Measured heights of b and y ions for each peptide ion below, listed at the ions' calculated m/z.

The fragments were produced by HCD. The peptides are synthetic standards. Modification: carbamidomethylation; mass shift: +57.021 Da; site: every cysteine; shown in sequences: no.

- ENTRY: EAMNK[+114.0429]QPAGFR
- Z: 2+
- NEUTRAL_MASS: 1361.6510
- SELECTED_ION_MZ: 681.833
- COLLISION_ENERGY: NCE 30
[175.119:6] (y1)
[201.087:10] (b2)
[322.187:2] (y2)
[332.127:2] (b3)
[379.209:12] (y3)
[446.170:1] (b4)
[450.246:5] (y4)
[459.251:4] (y7 2+)
[516.273:9] (y8 2+)
[547.299:100] (y5)
[581.793:9] (y9 2+)
[617.311:3] (y10 2+)
[675.357:38] (y6)
[688.308:5] (b5)
[816.367:4] (b6)
[917.495:15] (y7)
[1031.538:16] (y8)
[1162.579:5] (y9)

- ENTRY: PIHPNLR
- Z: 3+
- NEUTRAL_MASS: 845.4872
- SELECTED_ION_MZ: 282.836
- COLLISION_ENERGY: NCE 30
[174.605:8] (b3 2+)
[175.119:42] (y1)
[211.144:2] (b2)
[250.153:17] (y4 2+)
[280.153:3] (b5 2+)
[288.203:26] (y2)
[318.682:13] (y5 2+)
[348.203:14] (b3)
[402.246:73] (y3)
[499.299:100] (y4)
[636.358:2] (y5)

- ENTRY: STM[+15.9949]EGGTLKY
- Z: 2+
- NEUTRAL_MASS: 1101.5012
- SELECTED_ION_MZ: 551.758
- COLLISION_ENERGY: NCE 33
[182.081:53] (y1)
[189.087:48] (b2)
[310.176:100] (y2)
[336.122:12] (b3)
[423.260:21] (y3)
[457.718:30] (y8 2+)
[461.221:3] (b9 2+)
[465.165:7] (b4)
[508.242:16] (y9 2+)
[522.186:4] (b5)
[524.308:9] (y4)
[581.329:17] (y5)
[638.351:81] (y6)
[680.256:7] (b7)
[767.393:91] (y7)
[793.340:6] (b8)
[914.429:83] (y8)
[1015.477:2] (y9)

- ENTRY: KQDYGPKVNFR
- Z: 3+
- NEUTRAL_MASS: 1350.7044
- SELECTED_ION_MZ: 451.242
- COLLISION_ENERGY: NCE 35
[175.119:28] (y1)
[257.161:2] (b2)
[322.187:12] (y2)
[332.200:6] (y5 2+)
[372.188:12] (b3)
[380.727:45] (y6 2+)
[409.238:52] (y7 2+)
[436.230:69] (y3)
[490.769:89] (y8 2+)
[535.299:100] (y4)
[548.283:41] (y9 2+)
[592.273:14] (b5)
[612.312:36] (y10 2+)
[663.394:37] (y5)
[689.325:4] (b6)
[760.446:30] (y6)
[817.468:36] (y7)
[980.531:16] (y8)
[1095.558:3] (y9)

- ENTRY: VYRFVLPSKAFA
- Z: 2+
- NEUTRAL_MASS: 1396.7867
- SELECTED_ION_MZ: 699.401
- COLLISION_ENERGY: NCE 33
[237.123:17] (y2)
[263.139:2] (b2)
[308.160:1] (y3)
[389.734:3] (b6 2+)
[419.240:8] (b3)
[436.255:7] (y4)
[438.261:6] (b7 2+)
[523.287:2] (y5)
[545.824:4] (b9 2+)
[566.309:3] (b4)
[581.343:78] (b10 2+)
[620.340:11] (y6)
[654.877:17] (b11 2+)
[665.377:20] (b5)
[733.424:3] (y7)
[778.461:100] (b6)
[875.514:2] (b7)
[962.546:34] (b8)
[979.561:22] (y9)
[1090.641:18] (b9)
[1161.678:6] (b10)

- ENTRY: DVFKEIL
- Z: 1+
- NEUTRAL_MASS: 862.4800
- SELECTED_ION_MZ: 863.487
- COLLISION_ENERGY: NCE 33
[132.102:7] (y1)
[215.103:27] (b2)
[245.186:3] (y2)
[362.171:55] (b3)
[490.266:16] (b4)
[502.324:25] (y4)
[619.309:100] (b5)
[649.392:6] (y5)
[732.393:60] (b6)
[748.460:11] (y6)

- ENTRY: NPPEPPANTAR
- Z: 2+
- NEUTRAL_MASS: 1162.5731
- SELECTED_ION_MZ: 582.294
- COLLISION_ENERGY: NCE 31
[175.119:2] (y1)
[212.103:17] (b2)
[309.156:6] (b3)
[315.172:3] (y6 2+)
[347.204:1] (y3)
[363.698:81] (y7 2+)
[438.198:8] (b4)
[461.247:2] (y4)
[476.746:14] (y9 2+)
[525.272:91] (y10 2+)
[532.284:1] (y5)
[629.337:13] (y6)
[726.389:96] (y7)
[855.432:13] (y8)
[952.485:100] (y9)

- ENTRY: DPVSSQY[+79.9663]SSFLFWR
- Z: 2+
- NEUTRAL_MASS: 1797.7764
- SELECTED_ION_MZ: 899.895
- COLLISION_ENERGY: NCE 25
[175.119:15] (y1)
[213.087:16] (b2)
[312.155:59] (b3)
[361.198:25] (y2)
[399.187:37] (b4)
[508.267:51] (y3)
[621.351:25] (y4)
[700.805:13] (y10 2+)
[744.321:14] (y11 2+)
[793.856:9] (y12 2+)
[842.382:46] (y13 2+)
[855.451:30] (y6)
[857.308:10] (b7)
[942.483:33] (y7)
[1185.513:48] (y8)
[1291.524:11] (b11)
[1313.571:11] (y9)
[1400.604:79] (y10)
[1487.635:100] (y11)